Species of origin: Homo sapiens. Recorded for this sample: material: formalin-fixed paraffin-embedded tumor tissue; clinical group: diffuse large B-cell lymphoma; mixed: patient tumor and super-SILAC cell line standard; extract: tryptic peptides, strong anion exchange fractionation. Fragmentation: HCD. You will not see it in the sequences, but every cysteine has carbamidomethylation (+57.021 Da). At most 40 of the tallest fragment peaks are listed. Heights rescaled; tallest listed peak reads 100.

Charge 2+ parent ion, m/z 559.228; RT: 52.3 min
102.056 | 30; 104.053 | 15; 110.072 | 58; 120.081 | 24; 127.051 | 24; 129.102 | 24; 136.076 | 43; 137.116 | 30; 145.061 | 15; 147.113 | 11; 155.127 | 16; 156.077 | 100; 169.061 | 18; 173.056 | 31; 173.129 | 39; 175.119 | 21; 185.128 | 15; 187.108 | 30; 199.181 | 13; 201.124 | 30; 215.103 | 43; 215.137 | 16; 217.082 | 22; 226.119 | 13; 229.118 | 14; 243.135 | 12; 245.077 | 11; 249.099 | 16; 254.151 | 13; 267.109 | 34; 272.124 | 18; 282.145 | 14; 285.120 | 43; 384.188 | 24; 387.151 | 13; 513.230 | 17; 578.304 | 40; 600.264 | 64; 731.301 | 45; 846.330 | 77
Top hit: GDVDMSEVEH (0.99)
Theoretical neutral mass: 1116.4394 Da
Share of listed intensity explained: 64%
Backbone bonds with an ion: 8 of 9
Protein match: AP-1 complex subunit mu-1 (AP1M1, Q9BXS5)
Location: 23-32
Taxon: Homo sapiens
Measured neutral mass: 1116.441 Da
Order not fixed by the main ion series: G1-D2
Identified fragments:
mz,ion
102.056,imm E
104.053,imm M
110.072,imm H
145.061,a2
156.077,y1
173.056,b2
187.108,internal-DV-CO
201.124,internal-EV-CO
215.103,internal-DV
217.082,internal-SE
229.118,internal-EV
267.109,y2-H2O
272.124,b3
285.120,y2
384.188,y3
387.151,b4
513.230,y4
600.264,y5
731.301,y6
846.330,y7